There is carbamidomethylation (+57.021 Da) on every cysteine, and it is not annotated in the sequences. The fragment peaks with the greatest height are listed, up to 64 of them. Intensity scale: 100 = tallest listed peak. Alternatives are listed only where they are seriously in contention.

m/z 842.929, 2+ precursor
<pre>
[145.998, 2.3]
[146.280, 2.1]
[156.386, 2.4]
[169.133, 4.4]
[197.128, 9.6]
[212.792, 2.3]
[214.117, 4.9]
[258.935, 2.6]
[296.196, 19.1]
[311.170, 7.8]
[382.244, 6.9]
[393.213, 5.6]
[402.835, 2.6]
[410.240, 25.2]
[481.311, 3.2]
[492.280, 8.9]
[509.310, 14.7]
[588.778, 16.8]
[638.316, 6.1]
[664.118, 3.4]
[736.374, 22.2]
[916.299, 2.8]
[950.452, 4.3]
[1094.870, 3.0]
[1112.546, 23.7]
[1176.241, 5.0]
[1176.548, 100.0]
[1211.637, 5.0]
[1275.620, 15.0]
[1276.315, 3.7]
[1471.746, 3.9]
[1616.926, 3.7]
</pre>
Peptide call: VNPVVPEAM[Oxidation]CQVVAR
Estimated confidence: fairly high
Alternatives: nothing close
Modifications: oxidation on M9
Elemental formula: C71H121N21O22S2
Calculated mass: 1683.8436 Da
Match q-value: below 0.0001
Protein: Fumarate hydratase class II (fumC, A0A0D8FX52)
Residues: 320-334
Organism: Ferrimicrobium acidiphilum
Stretches of unproven order: V1-N2, P6-E7, A8-R15
Annotated peaks: 169.133 (internal PV-CO) | 197.128 (internal PV) | 214.117 (b2) | 296.196 (internal PVV) | 311.170 (b3) | 382.244 (a4) | 393.213 (b4-NH3) | 410.240 (b4) | 481.311 (a5) | 492.280 (b5-NH3) | 509.310 (b5) | 588.778 (y10²⁺) | 638.316 (y11²⁺) | 736.374 (y13²⁺) | 950.452 (y8) | 1112.546 (y10-CH4SO) | 1176.548 (y10) | 1275.620 (y11) | 1471.746 (y13)

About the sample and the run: The sample material stems from Ferrimicrobium acidiphilum DSM 19497. Cleaved with trypsin. Spectra were acquired by HCD fragmentation; the instrument was Orbitrap Fusion.